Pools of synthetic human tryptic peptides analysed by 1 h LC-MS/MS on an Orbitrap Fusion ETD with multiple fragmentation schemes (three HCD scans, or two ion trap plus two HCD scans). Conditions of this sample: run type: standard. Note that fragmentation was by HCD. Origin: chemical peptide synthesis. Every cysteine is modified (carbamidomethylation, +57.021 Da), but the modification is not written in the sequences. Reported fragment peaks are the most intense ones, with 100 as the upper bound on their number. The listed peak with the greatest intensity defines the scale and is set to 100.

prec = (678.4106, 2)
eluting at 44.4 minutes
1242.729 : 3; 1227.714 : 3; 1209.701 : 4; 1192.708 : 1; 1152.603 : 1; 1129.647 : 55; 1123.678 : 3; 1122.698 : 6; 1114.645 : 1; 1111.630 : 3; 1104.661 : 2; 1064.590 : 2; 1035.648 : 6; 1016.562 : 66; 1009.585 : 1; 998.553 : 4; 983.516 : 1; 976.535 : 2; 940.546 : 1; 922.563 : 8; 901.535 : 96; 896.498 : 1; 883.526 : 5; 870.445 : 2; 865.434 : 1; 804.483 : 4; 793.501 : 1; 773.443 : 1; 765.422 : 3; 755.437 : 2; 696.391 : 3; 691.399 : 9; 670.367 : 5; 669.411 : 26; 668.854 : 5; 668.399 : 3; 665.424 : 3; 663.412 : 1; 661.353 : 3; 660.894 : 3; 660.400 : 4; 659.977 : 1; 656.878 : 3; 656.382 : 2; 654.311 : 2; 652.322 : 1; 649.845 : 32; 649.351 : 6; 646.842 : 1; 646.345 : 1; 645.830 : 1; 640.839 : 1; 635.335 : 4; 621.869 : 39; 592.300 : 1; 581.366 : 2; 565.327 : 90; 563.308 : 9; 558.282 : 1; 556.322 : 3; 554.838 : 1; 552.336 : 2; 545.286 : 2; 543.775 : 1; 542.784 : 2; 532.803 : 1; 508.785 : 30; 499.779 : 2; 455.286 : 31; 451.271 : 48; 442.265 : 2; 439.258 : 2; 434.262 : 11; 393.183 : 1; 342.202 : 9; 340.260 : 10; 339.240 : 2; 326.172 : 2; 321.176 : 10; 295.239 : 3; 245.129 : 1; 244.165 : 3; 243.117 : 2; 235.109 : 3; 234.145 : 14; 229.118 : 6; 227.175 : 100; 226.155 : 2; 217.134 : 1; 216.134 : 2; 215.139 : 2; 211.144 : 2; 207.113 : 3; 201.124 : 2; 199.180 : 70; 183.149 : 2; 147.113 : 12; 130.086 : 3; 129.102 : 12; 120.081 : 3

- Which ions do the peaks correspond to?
    129.102 y1-18
  130.086 y1-17
  147.113 y1
  183.149 internal PI-28
  199.180 a2
  201.124 internal LS
  211.144 internal PI
  216.134 y2-18
  227.175 b2
  229.118 internal ID
  234.145 y2
  321.176 y3
  326.172 internal IDP
  339.240 internal PIK
  340.260 b3
  342.202 internal LID
  434.262 y4
  439.258 internal LIDP
  442.265 y8-18^2
  451.271 y8^2
  455.286 b4
  499.779 y9-18^2
  508.785 y9^2
  552.336 b5
  556.322 y10-18^2
  563.308 y5
  565.327 y10^2
  581.366 internal PIKEL
  621.869 y11^2
  665.424 b6
  668.399 internal PIKELS
  669.411 precursor-18^2
  691.399 y6
  804.483 y7
  883.526 y8-18
  901.535 y8
  922.563 b8
  998.553 y9-18
  1016.562 y9
  1035.648 b9
  1104.661 b10-18
  1111.630 y10-18
  1129.647 y10
  1209.701 b11
  1242.729 y11

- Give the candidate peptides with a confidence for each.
  LLIDPIKELSSK
Assignment confidence: 99%

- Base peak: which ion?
  The ion b2 accounts for m/z 227.175: the first 2 residues (LL), charge 1+.

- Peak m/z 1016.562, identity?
  Ion y9 is the peak at m/z 1016.562: the last 9 residues (DPIKELSSK), charge 1+.

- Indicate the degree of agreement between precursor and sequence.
  Theory gives m/z 678.4109; the error is then -0.4 ppm.